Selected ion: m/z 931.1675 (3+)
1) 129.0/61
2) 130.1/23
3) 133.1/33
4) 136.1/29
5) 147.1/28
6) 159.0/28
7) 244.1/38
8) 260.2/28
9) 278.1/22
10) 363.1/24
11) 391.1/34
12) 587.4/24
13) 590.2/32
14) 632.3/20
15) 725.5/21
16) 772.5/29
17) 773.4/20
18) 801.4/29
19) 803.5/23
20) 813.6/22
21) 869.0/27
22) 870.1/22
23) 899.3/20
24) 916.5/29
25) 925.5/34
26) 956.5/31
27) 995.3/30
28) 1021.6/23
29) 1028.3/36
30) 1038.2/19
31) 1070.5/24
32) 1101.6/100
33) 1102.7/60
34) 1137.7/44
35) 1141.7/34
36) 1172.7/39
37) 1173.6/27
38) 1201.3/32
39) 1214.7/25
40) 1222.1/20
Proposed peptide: DAGFQAFADKVLDAAVAGKITDVEVLK (high)
PTMs: none; Molecular formula: C126H203N31O40; Monoisotopic mass: 2790.4804 Da; Error: +0.1 ppm; Explained intensity: 62%; Bonds covered: 13 of 26; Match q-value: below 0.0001; Order taken from the database: D1-G3, Q5-A6, A8-L12, D13-A14, A15-V16, G18-K19, T21-D22, V23-V25
Interpreted peaks: 1101.6 = y10 | 129.0 = y1-18 | 1102.7 = y10+i | 1172.7 = y11 | 244.1 = b3 | 1028.3 = y20^2 | 925.5 = precursor-18^3 | 391.1 = b4 | 590.2 = b6 | 1201.3 = y23^2 | 995.3 = b20^2 | 916.5 = y8 | 801.4 = b16-18^2 or y23^3 | 147.1 = y1 | 260.2 = y2 | 159.0 = a2 | 1173.6 = y11+i | 363.1 = a4 | 587.4 = y5 | 803.5 = y7 | 725.5 = b14^2 | 632.3 = b12^2

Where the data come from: The peptides come from proteins digested with trypsin. Tandem mass spectra were obtained on Orbitrap Fusion by means of HCD fragmentation. Low-resolution MS/MS; allow 0.5 m/z on fragment masses.